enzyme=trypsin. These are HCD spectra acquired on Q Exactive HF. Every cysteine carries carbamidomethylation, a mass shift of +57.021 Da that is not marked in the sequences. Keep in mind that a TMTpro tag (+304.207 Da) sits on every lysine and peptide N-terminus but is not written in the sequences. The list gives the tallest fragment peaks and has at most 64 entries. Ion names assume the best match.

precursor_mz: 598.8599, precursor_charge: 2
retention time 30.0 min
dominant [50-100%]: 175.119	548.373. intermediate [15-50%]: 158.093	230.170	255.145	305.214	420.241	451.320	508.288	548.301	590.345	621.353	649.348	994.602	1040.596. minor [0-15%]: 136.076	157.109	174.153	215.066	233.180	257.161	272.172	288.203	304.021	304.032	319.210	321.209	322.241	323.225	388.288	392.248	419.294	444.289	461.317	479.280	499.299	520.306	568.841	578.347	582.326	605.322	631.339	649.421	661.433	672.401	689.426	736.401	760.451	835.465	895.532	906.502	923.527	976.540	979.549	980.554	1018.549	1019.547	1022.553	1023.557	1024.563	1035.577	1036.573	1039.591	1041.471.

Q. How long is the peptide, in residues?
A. It contains 7 residues.

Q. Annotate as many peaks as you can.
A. 175.119 -> y1, 508.288 -> y4, 736.401 -> y6, 461.317 -> b1, 689.426 -> b3, 923.527 -> b5, 157.109 -> y1-H2O, 158.093 -> y1-NH3, 257.161 -> y2-NH3, 672.401 -> b3-NH3, 835.465 -> b4-NH3, 906.502 -> b5-NH3, 661.433 -> a3, 895.532 -> a5, 590.345 -> parent-NH3++, 136.076 -> imm(Y), 305.214 -> intact tag

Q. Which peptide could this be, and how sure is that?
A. RVEYAVR, 0.95

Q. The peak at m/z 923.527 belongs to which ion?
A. The m/z 923.527 peak is b5, meaning the first 5 residues (RVEYA), charge 1+.

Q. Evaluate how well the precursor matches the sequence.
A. The m/z should be 598.8572 in theory, so the error is +4.6 ppm.

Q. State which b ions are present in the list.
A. b1, b3 and b5.

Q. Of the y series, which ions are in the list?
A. y1, y4 and y6.